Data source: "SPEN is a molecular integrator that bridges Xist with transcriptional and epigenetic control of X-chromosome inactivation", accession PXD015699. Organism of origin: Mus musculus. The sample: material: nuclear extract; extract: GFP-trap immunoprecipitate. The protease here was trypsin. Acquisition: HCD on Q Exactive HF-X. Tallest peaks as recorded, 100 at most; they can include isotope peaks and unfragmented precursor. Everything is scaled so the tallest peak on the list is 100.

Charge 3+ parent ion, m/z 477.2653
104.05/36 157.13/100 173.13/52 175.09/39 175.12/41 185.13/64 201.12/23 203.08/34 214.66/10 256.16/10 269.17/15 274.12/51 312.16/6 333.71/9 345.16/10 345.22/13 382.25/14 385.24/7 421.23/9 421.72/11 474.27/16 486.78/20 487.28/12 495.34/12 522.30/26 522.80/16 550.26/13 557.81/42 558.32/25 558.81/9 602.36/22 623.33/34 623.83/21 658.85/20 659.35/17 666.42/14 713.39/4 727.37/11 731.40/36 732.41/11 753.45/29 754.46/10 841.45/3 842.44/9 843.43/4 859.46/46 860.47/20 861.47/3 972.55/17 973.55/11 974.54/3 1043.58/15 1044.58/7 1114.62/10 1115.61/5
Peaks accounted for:
- y1 +R, 175.12
- y3 +AV, 345.22
- y4 +E, 474.27
- y5 +K, 602.36
- y6 +E, 731.40
- y7 +Q, 859.46
- y8 +L, 972.55
- y8^2, 486.78
- y9 +A, 1043.58
- y9^2, 522.30
- y10 +A, 1114.62
- y10^2, 557.81
- y11^2 +M, 623.33
- y12^2 +A, 658.85
- b2 +LA, 185.13
- y6-H2O, 713.39
- y7-H2O, 841.45
- y7-NH3, 842.44
- y7-H2O^2, 421.23
- y7-NH3^2, 421.72
- a2, 157.13
- internal AM-CO, 175.09
- internal AM, 203.08
- internal AAL, 256.16
- internal AMA, 274.12
- internal AMAA, 345.16
- imm. M, 104.05
- y8^2 iso1, 487.28
- y9^2 iso1, 522.80
- y10^2 iso1, 558.32
- y10^2 iso2, 558.81
- y11^2 iso1, 623.83
- y12^2 iso1, 659.35
- y6 iso1, 732.41
- y7 iso1, 860.47
- y7 iso2, 861.47
- y8 iso1, 973.55
- y8 iso2, 974.54
- y9 iso1, 1044.58
First choice: LAMAALQEKEAVR, confident, 99%
Monoisotopic mass: 1428.7759 Da
Error: -1.3 ppm
Intensity explained: 79%
Cleavages seen: 11 of 12
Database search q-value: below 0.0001
Protein: TRIO and F-actin-binding protein (Triobp, Q99KW3)
Position in protein: 1997-2009
Species: Mus musculus
Observed mass: 1428.774 Da